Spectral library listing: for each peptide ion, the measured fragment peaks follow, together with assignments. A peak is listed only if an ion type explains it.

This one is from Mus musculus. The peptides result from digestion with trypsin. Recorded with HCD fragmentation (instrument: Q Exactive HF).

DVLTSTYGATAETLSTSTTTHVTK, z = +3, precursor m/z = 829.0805
110.072 160 imm(H)
129.102 57 y_1-H2O
136.076 78 imm(Y)
147.113 76 y_1
187.108 872 a_2
187.144 100 internal LT-CO
197.128 62 internal LT-H2O
215.103 999 b_2
215.138 231 internal LT
248.160 136 y_2
284.162 51 y_5-H2O^2
328.187 300 b_3
347.229 77 y_3
393.174 62 internal TYGA
411.223 104 b_4-H2O
429.234 204 b_4
484.286 118 y_4
498.254 97 b_5-H2O
585.336 67 y_5
686.379 65 y_6
787.433 110 y_7
789.399 98 y_15^2
824.927 45 y_16^2
844.426 46 y_17-H2O^2
853.435 199 y_17^2
874.465 192 y_8
934.967 154 y_18^2
975.510 248 y_9
976.982 51 y_19-NH3^2
985.486 89 y_19^2
1009.498 52 b_10
1020.008 42 y_20-H2O^2
1029.002 151 y_20^2
1062.540 612 y_10
1071.016 41 y_21-NH3^2
1079.534 123 y_21^2
1136.083 59 y_22^2
1175.626 217 y_11
1276.673 275 y_12
1405.721 176 y_13
1476.752 161 y_14
1577.797 134 y_15
1705.852 49 y_17
Certainty: 0.99

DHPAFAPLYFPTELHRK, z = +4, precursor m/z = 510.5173
110.072 95 imm(H)
120.081 584 imm(F)
129.102 99 y_1-H2O
136.076 571 imm(Y)
147.113 76 y_1
169.097 117 internal PA
171.113 71 internal PT-CO
183.149 393 internal PL-CO
199.108 72 internal PT
211.144 320 internal PL
249.159 124 internal LY-CO
253.093 463 b_2
277.153 138 internal LY
303.214 58 y_2
311.139 97 b_6-H2O^2
316.165 178 internal PAF
350.146 67 b_3
368.675 76 b_7^2
374.208 175 internal PLY
387.202 130 internal PAFA
392.227 99 y_6^2
421.182 298 b_4
431.748 129 y_7-H2O^2
440.273 151 y_3
440.753 999 y_7^2
467.593 147 y_11^3
514.288 367 y_8^2
521.275 62 internal PLYF
540.257 114 a_5
553.356 143 y_4
568.251 483 b_5
595.819 251 y_9^2
611.290 77 a_6
639.288 877 b_6
652.364 99 y_10^2
682.399 160 y_5
700.889 81 y_11^2
701.389 97 y_11^2+i
783.447 225 y_6
849.422 110 b_8
880.498 787 y_7
1027.566 152 y_8
1190.637 80 y_9
Certainty: 0.99

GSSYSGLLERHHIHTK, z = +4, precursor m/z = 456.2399
102.055 108 imm(E)
110.072 459 imm(H)
117.066 319 a_2
129.102 300 y_1-H2O
130.086 214 y_1-NH3
136.076 747 imm(Y)
145.061 229 b_2
147.113 264 y_1
214.082 98 b_3-H2O
223.108 999 internal SY-CO
239.114 89 internal HT
248.161 143 y_2
251.103 118 internal SY
251.150 77 internal HI
258.144 51 y_6^3
318.184 100 y_5^2
367.208 141 y_3-H2O
385.219 239 y_3
464.761 74 y_7^2
476.599 232 y_12^3
498.304 73 y_4
520.281 59 y_8-H2O^2
529.285 94 y_8^2
530.959 58 y_13^3
576.822 178 y_9-H2O^2
585.830 204 y_9^2
642.363 50 y_10^2
662.371 58 y_11-NH3^2
670.878 301 y_11^2
705.389 168 y_12-H2O^2
714.396 625 y_12^2
Certainty: 0.99